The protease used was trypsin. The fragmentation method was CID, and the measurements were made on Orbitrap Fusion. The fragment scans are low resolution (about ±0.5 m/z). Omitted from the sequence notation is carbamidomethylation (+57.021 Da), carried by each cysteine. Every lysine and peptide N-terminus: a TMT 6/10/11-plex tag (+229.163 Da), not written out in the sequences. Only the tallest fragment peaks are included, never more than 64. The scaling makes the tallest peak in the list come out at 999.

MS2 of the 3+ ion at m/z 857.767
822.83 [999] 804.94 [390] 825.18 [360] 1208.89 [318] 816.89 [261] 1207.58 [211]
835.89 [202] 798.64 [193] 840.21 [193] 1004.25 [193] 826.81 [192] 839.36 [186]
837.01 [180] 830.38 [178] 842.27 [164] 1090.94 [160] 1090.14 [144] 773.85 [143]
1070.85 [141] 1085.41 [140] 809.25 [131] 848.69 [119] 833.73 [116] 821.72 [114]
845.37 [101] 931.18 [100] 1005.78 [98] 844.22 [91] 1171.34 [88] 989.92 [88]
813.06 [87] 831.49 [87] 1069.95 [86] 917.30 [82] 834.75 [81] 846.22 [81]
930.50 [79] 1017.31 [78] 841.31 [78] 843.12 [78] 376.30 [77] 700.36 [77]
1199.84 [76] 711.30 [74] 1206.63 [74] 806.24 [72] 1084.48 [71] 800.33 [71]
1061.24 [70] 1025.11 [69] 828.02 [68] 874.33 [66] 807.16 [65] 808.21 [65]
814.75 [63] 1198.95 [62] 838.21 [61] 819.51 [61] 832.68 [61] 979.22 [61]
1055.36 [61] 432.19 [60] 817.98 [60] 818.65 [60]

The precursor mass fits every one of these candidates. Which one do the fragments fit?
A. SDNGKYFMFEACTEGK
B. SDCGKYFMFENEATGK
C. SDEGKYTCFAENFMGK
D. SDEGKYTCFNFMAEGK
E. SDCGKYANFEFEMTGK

It is C, SDEGKYTCFAENFMGK. Matching b and y ions: 7 for A, 5 for B, 15 for C, 9 for D and 4 for E.

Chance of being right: 0.99
Marked peaks: 376.30 (y_1) | 432.19 (b_2) | 700.36 (b_8^2+) | 711.30 (y_4) | 773.85 (b_9^2+) | 809.25 (b_10^2+) | 825.18 (y_5) | 931.18 (b_12^2+) | 1069.95 (b_14^2+) | 1070.85 (y_14^2+)